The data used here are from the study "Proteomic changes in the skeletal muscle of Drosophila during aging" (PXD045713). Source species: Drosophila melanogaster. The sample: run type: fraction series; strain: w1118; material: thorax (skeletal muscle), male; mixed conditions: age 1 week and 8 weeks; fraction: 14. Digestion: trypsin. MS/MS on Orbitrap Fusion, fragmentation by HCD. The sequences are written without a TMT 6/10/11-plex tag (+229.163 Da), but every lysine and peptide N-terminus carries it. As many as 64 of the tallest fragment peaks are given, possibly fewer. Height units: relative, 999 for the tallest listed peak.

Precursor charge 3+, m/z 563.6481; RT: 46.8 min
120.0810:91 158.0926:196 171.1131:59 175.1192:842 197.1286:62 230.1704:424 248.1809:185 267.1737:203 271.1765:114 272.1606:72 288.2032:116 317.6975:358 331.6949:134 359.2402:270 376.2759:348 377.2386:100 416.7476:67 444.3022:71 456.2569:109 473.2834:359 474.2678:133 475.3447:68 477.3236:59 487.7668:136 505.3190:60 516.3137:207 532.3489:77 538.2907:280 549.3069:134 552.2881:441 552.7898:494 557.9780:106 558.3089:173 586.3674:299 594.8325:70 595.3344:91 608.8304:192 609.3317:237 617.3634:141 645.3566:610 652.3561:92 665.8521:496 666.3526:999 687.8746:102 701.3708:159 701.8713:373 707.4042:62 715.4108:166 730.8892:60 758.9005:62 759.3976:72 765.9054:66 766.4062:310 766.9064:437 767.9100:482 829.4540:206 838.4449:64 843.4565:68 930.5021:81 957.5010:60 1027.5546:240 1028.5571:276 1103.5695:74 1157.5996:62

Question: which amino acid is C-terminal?
Arginine, symbol R.

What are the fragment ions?
y1 +R 175.12, y2 +L 288.20, y3 +A 359.24, y4 +N 473.28, y5 +I 586.37, y6 +E 715.41, y7 +N 829.45, y8 +T 930.50, y9 +P 1027.55, b1 +F 377.24, b2^2 +R 267.17, b3^2 +E 331.69, b6^2 +PTN 487.77, b7 +E 1103.57, b7^2 552.29, b8^2 +I 608.83, b9^2 +N 665.85, b10^2 +A 701.37, y1-17 158.09, y2-17 271.18, y4-17 456.26, b2-17 516.31, b3-17 645.36, b5-17 843.46, b6-17 957.50, prec-17^3 557.98, imm(F) 120.08, cleaved tag 230.17, b7^2 13C 552.79, prec-17^3 13C 558.31, b8^2 13C 609.33, y9 13C 1028.56

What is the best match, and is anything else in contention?
FREPTNEINALR (confidence 99%)

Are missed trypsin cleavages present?
1, located after R2.